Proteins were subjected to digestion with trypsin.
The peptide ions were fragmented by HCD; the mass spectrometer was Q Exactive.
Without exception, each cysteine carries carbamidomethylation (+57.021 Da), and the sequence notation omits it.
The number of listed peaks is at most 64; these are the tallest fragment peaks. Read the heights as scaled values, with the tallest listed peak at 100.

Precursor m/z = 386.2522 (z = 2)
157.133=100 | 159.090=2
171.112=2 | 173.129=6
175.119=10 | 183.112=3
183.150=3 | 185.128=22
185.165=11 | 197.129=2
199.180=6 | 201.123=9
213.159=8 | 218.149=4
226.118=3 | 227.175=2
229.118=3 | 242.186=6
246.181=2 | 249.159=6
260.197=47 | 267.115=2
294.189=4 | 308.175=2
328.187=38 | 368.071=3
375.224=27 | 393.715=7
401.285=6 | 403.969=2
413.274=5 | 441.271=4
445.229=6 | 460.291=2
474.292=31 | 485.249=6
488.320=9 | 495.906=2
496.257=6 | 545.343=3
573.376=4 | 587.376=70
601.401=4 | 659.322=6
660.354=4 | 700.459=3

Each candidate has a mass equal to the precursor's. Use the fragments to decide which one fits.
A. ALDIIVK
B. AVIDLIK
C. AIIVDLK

AIIVDLK, listed as C. b and y ion matches: 5 for A, 4 for B and 7 for C.

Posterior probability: 0.99
Marked peaks: 157.13 [a2], 185.13 [b2], 185.17 [internal IV-28], 199.18 [internal II-28], 201.12 [internal DL-28], 213.16 [internal IV], 227.18 [internal II], 229.12 [internal DL], 242.19 [y2-18], 260.20 [y2], 294.19 [y5(2+)], 328.19 [internal IVD], 375.22 [y3], 441.27 [internal IIVD], 474.29 [y4], 587.38 [y5], 700.46 [y6]